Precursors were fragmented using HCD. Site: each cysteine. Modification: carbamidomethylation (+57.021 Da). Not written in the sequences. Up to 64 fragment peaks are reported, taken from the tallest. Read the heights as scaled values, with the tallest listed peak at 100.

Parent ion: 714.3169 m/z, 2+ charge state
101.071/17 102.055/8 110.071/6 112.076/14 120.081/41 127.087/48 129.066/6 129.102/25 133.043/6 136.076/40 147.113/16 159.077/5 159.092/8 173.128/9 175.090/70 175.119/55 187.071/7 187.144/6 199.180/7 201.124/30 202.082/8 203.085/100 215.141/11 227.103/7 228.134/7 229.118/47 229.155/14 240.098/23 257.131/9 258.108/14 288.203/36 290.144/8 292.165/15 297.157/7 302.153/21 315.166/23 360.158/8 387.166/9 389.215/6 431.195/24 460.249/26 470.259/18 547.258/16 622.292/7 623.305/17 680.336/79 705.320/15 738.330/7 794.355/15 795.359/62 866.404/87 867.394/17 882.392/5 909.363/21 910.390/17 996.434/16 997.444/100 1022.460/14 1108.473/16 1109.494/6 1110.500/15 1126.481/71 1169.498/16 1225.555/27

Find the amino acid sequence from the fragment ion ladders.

Converting the precursor at m/z 714.3169 (2+) to neutral mass gives 1426.619 Da.

y ladder as read from the C-terminus, with water plus a proton (19.018) as the base:
y1 175.119: +156.101 = R
y2 290.144: +115.025 = D
y3 389.215: +99.071 = V
y4 460.249: +71.034 = A
y5 623.305: +163.056 = Y
y6 680.336: +57.031 = G
y7 795.359: +115.023 = D
y8 866.404: +71.045 = A
y9 997.444: +131.040 = M
y10 1126.481: +129.037 = E
y11 1225.555: +99.074 = V
Subtracting the last y ion from MH+: 202.07 = a gap (could be A + M, or D + S, in either order)

b ladder as read from the N-terminus, with a proton (1.007) as the base:
b2 203.085: +202.078 = a gap (could be A + M, or D + S, or T + T, in either order)
b3 302.153: +99.068 = V
b4 431.195: +129.042 = E

These singly charged ions give only part of the sequence: [202.078]VEMADGYAVDR.

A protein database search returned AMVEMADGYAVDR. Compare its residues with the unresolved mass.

202.078 = AM (calculated 202.078)
Its calculated mass is 1426.622 Da, and the precursor gives 1426.619.

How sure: 0.99
Peak assignments:
203.085  b2
997.444  y9
866.404  y8
680.336  y6
1126.481  y10
175.090  a2
795.359  y7
175.119  y1
229.118  int VE
136.076  Imm-Y
201.124  int VE-CO
1225.555  y11
460.249  y4
431.195  b4
302.153  b3
623.305  y5
1108.473  y10-H2O
705.320  prec-H2O++
360.158  int MVE
102.055  Imm-E
290.144  y2
187.071  int AD
389.215  y3
159.077  int AD-CO